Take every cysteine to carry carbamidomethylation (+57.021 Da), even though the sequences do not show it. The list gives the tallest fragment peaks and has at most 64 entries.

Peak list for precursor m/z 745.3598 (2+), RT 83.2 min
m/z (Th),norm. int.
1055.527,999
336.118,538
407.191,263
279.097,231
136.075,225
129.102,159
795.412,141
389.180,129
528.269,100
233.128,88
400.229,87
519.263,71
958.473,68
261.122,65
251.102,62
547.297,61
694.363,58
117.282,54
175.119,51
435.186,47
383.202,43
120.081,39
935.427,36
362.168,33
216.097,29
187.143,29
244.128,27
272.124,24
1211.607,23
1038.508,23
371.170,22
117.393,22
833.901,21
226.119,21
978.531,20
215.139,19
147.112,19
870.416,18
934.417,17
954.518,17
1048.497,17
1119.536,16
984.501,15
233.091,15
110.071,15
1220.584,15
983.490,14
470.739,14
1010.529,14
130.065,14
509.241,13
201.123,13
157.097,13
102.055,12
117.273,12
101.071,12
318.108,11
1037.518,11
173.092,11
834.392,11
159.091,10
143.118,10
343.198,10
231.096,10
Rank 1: YDGVPYTFFPQR 0.99
Modifications: none
Elemental formula: C72H96N16O19
Theoretical neutral mass: 1488.7038 Da
Neutral mass: 1488.705 Da
Residues whose order the peaks leave open: Y1-D2, P10-Q11
Identified fragments:
y8	1055.527
b3	336.118
a4	407.191
b2	279.097
Imm-Y	136.075
internal GV-28	129.102
y6	795.412
y8(2+)	528.269
internal PY-28	233.128
y3	400.229
y8-18(2+)	519.263
y7	958.473
internal PY	261.122
a2	251.102
y4	547.297
y5	694.363
y1	175.119
b4	435.186
y3-17	383.202
Imm-F	120.081
internal PYT	362.168
internal DGV	272.124
y10	1211.607
y8-17	1038.508
internal PQ	226.119
y7-18(2+)	470.739
internal PYTF	509.241
internal GV	157.097
Imm-Q	101.071
b3-18	318.108
y8-18	1037.518

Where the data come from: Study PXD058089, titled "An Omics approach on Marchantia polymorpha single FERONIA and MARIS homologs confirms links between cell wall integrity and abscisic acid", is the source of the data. Sample species: Marchantia polymorpha. Sample details: run type: fraction series; material: thallus with rhizoids; pooled conditions: Tak-1, Tak-2, Mpfer-1, Mpmri-1; extract: strong cation exchange fractionation; fraction: SCX fraction 8. Proteolysis was carried out with trypsin. These are HCD spectra acquired on Q Exactive Plus.